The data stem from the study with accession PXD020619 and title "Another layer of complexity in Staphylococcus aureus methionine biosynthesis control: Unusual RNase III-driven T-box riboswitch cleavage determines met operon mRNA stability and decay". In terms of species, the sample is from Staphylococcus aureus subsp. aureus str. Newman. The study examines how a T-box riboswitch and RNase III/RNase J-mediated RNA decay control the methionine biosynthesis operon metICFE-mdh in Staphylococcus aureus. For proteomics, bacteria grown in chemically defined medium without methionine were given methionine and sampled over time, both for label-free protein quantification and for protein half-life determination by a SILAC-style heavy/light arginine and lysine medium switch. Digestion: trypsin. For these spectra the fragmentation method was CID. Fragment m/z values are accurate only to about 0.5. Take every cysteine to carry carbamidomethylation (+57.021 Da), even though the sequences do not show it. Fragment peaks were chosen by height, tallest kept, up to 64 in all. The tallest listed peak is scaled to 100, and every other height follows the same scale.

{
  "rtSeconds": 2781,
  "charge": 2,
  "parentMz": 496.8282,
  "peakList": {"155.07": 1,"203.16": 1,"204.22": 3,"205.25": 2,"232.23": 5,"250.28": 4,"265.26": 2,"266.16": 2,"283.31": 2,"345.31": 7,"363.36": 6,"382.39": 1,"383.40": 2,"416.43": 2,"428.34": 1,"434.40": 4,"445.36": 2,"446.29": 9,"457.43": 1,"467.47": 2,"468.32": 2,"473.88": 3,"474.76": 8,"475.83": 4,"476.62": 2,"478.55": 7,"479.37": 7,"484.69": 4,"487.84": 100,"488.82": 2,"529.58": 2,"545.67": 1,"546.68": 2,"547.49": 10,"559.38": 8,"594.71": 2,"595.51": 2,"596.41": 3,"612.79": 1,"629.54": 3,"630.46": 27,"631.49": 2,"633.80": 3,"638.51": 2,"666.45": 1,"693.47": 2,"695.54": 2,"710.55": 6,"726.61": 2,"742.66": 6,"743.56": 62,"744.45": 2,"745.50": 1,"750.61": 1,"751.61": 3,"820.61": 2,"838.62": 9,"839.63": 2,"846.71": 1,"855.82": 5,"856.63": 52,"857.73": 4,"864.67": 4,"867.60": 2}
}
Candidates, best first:
#1 K(+8)LIALYQK(+8) 0.99
Precursor error: +1.8 ppm
Cleavages seen: 7 of 7
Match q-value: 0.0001
Source protein: Glutamate--tRNA ligase (gltX, A6QEI0)
Location: 365-372
Taxon: Staphylococcus aureus
Order taken from the database: none
What each peak is: prec-H2O^2+ 487.84 | y6 743.56 | y7 856.63 | y5 630.46 | b5 547.49 | b7 838.62 | y3 446.29 | y4 559.38 | b3-H2O 345.31 | b6 710.55 | b3 363.36 | b2-H2O 232.23 | b4 434.40 | b2 250.28 | y7 13C 857.73 | y6 13C 744.45 | b5-H2O 529.58 | y2-NH3 266.16 | b7-H2O 820.61 | y5 13C 631.49